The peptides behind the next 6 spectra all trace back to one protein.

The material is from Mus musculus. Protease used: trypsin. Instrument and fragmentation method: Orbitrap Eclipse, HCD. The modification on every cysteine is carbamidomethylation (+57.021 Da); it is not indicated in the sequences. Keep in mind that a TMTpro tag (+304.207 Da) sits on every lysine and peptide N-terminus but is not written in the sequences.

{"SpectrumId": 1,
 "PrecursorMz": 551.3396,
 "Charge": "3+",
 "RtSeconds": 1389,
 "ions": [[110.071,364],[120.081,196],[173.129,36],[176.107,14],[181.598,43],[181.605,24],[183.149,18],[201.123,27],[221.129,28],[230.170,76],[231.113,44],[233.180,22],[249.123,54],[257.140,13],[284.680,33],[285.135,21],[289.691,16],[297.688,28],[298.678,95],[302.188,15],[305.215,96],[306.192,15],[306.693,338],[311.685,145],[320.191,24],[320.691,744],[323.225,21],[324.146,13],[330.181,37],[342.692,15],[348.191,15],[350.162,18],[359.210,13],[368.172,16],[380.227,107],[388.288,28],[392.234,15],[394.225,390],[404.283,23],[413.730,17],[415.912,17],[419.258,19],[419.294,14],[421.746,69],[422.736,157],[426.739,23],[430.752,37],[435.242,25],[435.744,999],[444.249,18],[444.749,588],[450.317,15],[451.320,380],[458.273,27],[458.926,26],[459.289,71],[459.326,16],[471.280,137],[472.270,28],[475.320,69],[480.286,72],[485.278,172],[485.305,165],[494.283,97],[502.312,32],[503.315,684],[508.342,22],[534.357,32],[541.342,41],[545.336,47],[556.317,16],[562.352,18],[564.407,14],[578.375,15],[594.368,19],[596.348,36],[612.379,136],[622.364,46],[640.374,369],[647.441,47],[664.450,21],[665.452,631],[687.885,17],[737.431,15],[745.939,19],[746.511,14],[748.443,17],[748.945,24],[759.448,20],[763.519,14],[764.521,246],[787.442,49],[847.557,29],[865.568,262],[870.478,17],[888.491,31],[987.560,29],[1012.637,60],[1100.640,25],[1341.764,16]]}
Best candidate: PTHFTVLTK (confident)
Identified fragments:
H immonium	110.071
F immonium	120.081
int(TV-28)	173.129
int(TV)	201.123
int(FT-28)	221.129
int(FT-18)	231.113
int(FT)	249.123
int(HF-28)	257.140
int(HF)	285.135
tag ion	305.215
b3-18^2+	311.685
b3^2+	320.691
int(FTV-18)	330.181
int(FTV)	348.191
b4^2+	394.225
b5-18^2+	435.744
b5^2+	444.749
y1	451.320
a2	475.320
b6-18^2+	485.278
b2-18	485.305
b6^2+	494.283
b2	503.315
y2-18	534.357
precursor-18^3+	545.336
a3	612.379
b3-18	622.364
b3	640.374
y3-18	647.441
y3	665.452
y4-18	746.511
a4	759.448
y4	764.521
b4	787.442
y5-18	847.557
y5	865.568
b5-18	870.478
b5	888.491
b6	987.560
y6	1012.637
b7	1100.640

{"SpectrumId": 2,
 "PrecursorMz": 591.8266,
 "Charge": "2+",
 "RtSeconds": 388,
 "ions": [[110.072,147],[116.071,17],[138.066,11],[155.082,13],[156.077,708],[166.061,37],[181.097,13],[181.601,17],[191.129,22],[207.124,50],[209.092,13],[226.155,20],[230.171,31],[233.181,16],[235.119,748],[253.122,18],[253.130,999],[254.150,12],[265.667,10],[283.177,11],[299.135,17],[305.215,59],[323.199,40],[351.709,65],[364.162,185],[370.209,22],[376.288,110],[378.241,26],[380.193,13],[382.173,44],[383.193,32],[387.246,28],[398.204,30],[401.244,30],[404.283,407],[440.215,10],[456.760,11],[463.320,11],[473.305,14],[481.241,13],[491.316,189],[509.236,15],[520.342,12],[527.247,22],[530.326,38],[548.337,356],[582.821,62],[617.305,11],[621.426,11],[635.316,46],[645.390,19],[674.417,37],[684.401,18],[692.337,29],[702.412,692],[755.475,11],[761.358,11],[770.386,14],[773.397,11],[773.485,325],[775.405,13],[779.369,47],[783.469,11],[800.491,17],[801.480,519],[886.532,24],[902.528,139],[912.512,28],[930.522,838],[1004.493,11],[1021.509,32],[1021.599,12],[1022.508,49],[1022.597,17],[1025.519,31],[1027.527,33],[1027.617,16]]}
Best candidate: VSGPGVEPH (confident)
Identified fragments:
H immonium	110.072
y1-18	138.066
int(GP)	155.082
y1	156.077
y2-18	235.119
y2	253.130
int(PGV)	254.150
int(SGPG)	299.135
tag ion	305.215
y3-18	364.162
a1	376.288
y3	382.173
int(PGVE)	383.193
b1	404.283
a2	463.320
b2-18	473.305
y4	481.241
b2	491.316
a3	520.342
b3-18	530.326
b3	548.337
precursor-18^2+	582.821
y6-18	617.305
y6	635.316
b4	645.390
a5	674.417
b5-18	684.401
y7	692.337
b5	702.412
y8-18	761.358
a6	773.485
y8	779.369
b6-18	783.469
b6	801.480
a7	902.528
b7-18	912.512
b7	930.522

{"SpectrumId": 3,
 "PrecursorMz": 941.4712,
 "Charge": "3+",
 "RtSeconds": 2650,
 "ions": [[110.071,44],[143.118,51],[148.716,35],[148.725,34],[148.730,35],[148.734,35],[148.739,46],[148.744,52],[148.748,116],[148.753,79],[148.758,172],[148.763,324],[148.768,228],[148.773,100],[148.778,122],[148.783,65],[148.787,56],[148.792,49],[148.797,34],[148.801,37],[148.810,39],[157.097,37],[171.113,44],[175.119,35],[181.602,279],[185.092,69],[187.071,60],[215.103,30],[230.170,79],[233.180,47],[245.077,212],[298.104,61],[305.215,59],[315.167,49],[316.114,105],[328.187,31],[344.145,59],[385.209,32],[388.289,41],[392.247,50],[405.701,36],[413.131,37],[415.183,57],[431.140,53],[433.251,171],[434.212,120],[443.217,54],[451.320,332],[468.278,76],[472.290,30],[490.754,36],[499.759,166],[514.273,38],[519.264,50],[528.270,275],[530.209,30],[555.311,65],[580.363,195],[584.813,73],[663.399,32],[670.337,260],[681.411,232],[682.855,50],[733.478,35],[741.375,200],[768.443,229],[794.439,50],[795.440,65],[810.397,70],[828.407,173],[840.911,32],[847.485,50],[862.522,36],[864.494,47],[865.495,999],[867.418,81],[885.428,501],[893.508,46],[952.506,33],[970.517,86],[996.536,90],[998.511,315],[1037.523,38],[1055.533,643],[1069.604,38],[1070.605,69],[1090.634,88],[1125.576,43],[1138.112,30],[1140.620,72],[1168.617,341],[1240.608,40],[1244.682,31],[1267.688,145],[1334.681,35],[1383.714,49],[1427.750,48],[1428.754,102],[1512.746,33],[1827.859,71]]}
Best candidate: YSDASGLGLVDEADEMPSTEK (confident)
Identified fragments:
int(GL-28)	143.118
int(PS-28)	157.097
int(GL)	171.113
int(PS)	185.092
int(DA)	187.071
int(VD)	215.103
int(DE)	245.077
int(DEA-18)	298.104
tag ion	305.215
int(SGLG)	315.167
int(DEA)	316.114
int(LVD)	328.187
int(VDE)	344.145
int(GLVD)	385.209
int(VDEA)	415.183
int(DEAD)	431.140
y5^2+	433.251
y1	451.320
b1	468.278
b2	555.311
y2	580.363
y3-18	663.399
b3	670.337
y3	681.411
b4	741.375
y4	768.443
b5-18	810.397
b5	828.407
y5-18	847.485
y5	865.495
b6-18	867.418
b6	885.428
a7	970.517
y6	996.536
b7	998.511
b8-18	1037.523
b8	1055.533
y7	1125.576
a9	1140.620
b9	1168.617
y8	1240.608
b10	1267.688

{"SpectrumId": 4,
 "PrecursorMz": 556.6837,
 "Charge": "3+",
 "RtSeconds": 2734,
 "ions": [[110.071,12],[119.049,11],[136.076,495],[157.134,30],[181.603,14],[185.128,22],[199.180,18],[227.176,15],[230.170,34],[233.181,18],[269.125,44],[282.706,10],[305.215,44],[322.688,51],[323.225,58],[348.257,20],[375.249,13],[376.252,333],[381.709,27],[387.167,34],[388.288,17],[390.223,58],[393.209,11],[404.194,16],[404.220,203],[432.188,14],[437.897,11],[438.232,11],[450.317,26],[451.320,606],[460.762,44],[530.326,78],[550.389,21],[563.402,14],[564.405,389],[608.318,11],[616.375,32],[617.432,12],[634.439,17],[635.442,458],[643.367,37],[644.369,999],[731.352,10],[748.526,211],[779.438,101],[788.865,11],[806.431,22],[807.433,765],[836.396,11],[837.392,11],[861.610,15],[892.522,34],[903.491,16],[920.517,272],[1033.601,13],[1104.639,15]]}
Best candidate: APGNYLIAIK (confident)
Identified fragments:
Y immonium	136.076
int(IA-28)	157.134
int(IA)	185.128
int(LI-28)	199.180
int(LI)	227.176
int(PGN)	269.125
y2^2+	282.706
tag ion	305.215
a1	348.257
b1	376.252
int(PGNY)	432.188
y1	451.320
b3	530.326
y2	564.405
a4	616.375
y3-18	617.432
y3	635.442
b4	644.369
y4	748.526
a5	779.438
b5	807.433
y5	861.610
a6	892.522
b6-17	903.491
b6	920.517
b7	1033.601
b8	1104.639

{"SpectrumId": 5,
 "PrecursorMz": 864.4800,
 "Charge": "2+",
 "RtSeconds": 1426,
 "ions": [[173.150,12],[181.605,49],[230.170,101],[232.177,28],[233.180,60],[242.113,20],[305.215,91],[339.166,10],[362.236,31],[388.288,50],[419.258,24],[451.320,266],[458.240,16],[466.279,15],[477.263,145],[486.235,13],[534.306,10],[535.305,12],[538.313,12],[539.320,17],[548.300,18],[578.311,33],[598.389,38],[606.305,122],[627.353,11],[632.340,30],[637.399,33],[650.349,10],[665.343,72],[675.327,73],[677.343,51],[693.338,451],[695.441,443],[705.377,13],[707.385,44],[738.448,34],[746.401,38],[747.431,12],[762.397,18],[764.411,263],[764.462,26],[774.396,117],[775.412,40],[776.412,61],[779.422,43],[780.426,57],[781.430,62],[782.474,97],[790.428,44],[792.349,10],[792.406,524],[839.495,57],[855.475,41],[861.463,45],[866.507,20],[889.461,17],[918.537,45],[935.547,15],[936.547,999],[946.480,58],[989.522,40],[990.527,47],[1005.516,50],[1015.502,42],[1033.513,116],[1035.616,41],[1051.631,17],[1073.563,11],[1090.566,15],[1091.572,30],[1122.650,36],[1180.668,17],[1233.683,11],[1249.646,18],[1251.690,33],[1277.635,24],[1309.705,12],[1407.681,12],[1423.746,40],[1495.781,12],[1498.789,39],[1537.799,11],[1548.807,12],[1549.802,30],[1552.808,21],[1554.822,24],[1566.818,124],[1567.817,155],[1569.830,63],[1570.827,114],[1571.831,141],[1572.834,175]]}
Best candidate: GDESVPGSPFK (confident)
Identified fragments:
int(PGS)	242.113
tag ion	305.215
int(PGSP)	339.166
b1	362.236
y1	451.320
b2	477.263
int(PGSPF)	486.235
a3	578.311
y2	598.389
b3	606.305
a4	665.343
b4-18	675.327
b4	693.338
y3	695.441
a5	764.411
y4-18	764.462
b5-18	774.396
y4	782.474
b5	792.406
y5	839.495
precursor-18^2+	855.475
a6	861.463
b6	889.461
y6-18	918.537
y6	936.547
b7	946.480
a8	1005.516
b8-18	1015.502
b8	1033.513
y7	1035.616
y8	1122.650
y9-18	1233.683
a10	1249.646
y9	1251.690
b10	1277.635

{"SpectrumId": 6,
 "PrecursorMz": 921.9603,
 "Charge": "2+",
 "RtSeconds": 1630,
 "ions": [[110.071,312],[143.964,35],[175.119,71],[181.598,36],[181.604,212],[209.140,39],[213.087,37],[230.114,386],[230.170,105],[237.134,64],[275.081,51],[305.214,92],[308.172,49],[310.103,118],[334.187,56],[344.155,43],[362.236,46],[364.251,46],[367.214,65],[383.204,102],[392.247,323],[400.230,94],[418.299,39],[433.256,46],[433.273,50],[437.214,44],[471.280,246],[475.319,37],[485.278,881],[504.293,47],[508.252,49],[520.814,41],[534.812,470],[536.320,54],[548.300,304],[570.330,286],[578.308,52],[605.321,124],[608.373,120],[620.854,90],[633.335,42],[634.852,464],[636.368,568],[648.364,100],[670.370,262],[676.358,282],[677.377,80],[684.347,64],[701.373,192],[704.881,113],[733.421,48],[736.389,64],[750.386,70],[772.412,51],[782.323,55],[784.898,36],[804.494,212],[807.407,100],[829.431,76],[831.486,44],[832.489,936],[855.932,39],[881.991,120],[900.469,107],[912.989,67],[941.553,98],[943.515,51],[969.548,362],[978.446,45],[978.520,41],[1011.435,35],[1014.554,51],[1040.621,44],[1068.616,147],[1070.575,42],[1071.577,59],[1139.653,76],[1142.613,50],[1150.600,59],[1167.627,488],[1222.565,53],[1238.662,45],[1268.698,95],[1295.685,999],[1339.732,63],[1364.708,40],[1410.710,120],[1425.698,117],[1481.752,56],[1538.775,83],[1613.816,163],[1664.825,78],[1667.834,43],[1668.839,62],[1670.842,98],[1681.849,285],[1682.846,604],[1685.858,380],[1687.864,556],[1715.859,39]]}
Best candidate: SPFPVHVAEACNPN (confident)
Identified fragments:
H immonium	110.071
y2-17	213.087
y2	230.114
tag ion	305.214
int(HVA)	308.172
int(PVH)	334.187
y3	344.155
a1	364.251
b1	392.247
int(PVHV)	433.256
int(HVAE)	437.214
int(PVHVA)	504.293
b7^2+	534.812
b8^2+	570.330
int(PFPVH)	578.308
a3	608.373
int(PVHVAE)	633.335
b9^2+	634.852
b3	636.368
b10^2+	670.370
int(PFPVHV)	677.377
b4	733.421
b11^2+	750.386
a5	804.494
b12^2+	807.407
b5	832.489
b13^2+	855.932
a6	941.553
b6	969.548
y9	1011.435
a7	1040.621
b7	1068.616
b8	1139.653
b9	1268.698
b10	1339.732
b11-18	1481.752
b12	1613.816

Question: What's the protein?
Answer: Filamin-C (Flnc, Q8VHX6).